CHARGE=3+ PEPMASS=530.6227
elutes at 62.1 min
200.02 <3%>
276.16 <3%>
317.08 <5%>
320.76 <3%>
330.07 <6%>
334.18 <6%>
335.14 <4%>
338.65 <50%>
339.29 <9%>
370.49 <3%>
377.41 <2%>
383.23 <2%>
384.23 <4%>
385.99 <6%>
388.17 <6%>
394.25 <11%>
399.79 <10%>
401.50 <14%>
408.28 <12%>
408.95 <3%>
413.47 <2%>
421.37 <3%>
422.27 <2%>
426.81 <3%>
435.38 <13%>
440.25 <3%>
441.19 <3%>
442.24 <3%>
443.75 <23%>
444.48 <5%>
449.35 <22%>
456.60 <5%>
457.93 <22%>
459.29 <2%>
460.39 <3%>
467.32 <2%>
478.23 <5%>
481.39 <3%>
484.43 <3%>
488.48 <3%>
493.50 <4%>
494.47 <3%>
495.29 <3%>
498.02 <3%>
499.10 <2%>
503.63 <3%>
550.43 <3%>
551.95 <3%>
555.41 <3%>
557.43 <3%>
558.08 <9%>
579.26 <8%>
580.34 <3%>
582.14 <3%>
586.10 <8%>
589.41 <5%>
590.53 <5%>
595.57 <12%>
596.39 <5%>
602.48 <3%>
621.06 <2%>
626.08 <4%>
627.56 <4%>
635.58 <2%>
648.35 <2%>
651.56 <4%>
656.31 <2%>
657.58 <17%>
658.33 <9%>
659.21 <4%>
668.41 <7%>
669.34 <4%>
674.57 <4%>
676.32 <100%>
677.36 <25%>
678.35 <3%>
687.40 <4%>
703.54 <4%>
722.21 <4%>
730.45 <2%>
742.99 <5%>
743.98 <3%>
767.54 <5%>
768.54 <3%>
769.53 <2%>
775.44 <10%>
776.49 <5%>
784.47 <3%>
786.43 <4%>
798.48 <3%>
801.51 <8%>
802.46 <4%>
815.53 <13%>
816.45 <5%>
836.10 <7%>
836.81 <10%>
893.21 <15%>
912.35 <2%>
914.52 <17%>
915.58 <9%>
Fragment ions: 276.16 [y2] | 478.23 [y4] | 579.26 [y5] | 676.32 [y6] | 338.65 [y6^2] | 775.44 [y7] | 555.41 [b5] | 668.41 [b6] | 815.53 [b7] | 408.28 [b7^2] | 914.52 [b8] | 457.93 [b8^2] | 658.33 [y6-H2O or b12^2] | 580.34 [y5 iso1] | 669.34 [b6 iso1] | 677.36 [y6 iso1] | 776.49 [y7 iso1] | 816.45 [b7 iso1] | 915.58 [b8 iso1]
Best hit: LAKQNLFVPTSDKE (99%)
Mass error: +0.1 ppm; Bond coverage: 7 of 13; Source protein: 26S proteasome regulatory subunit rpn12 (rpn12, P50524); Protein positions: 32-45; Measured neutral mass: 1588.846 Da

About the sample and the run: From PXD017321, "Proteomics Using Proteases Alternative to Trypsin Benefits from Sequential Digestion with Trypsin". Sample: Schizosaccharomyces pombe OY26. Sample conditions: strain: oy26; material: whole cell lysate; extract: in-gel digest with GluC. Enzymatic digestion was performed using Glu-C. The instrument in this experiment was LTQ Orbitrap Elite; ions were fragmented by CID. The fragment scans are low resolution (about ±0.5 m/z).